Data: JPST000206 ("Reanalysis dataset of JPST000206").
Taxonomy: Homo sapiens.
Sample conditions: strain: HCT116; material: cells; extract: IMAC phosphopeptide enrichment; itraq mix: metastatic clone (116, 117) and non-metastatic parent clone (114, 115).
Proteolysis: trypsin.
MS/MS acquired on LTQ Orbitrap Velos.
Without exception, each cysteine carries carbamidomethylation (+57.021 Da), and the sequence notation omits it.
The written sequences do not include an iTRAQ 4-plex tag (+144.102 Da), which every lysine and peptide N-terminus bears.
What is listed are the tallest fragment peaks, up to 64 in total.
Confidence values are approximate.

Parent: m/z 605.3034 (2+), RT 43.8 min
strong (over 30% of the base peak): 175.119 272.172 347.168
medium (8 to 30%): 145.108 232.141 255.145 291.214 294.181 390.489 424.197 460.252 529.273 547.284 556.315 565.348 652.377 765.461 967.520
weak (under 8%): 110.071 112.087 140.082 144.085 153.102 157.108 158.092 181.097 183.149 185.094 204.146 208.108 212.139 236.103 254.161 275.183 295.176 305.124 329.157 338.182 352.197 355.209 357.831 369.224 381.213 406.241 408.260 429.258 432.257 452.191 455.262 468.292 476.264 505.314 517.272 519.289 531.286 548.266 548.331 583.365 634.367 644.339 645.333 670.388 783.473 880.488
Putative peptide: SDISPLT[Phospho]PR
Confidence: secure, 99%
Modifications: phosphorylation on T7
Molecular formula: C46[13C]3H85N13[15N]O19P
Error: -0.1 ppm
Protein's organism: Homo sapiens
Precursor neutral mass: 1208.592 Da
Order not shown by the fragments: L6-T7
Peak assignments: 112.09 imm R-NH3, 145.11 tag ion, 157.11 y1-H2O, 158.09 y1-NH3, 175.12 y1, 185.09 int(SP), 204.15 a1, 232.14 b1, 254.16 y2-H2O, 255.15 y2-NH3, 272.17 y2, 329.16 b2-H2O, 347.17 b2, 355.21 y3-H3PO4, 432.26 a3, 460.25 b3, 468.29 y4-H3PO4, 519.29 a4, 529.27 b4-H2O, 547.28 b4, 548.27 y4-H2O, 556.32 precursor-H3PO4^2, 565.35 y5-H3PO4, 644.34 b5, 652.38 y6-H3PO4, 765.46 y7-H3PO4, 880.49 y8-H3PO4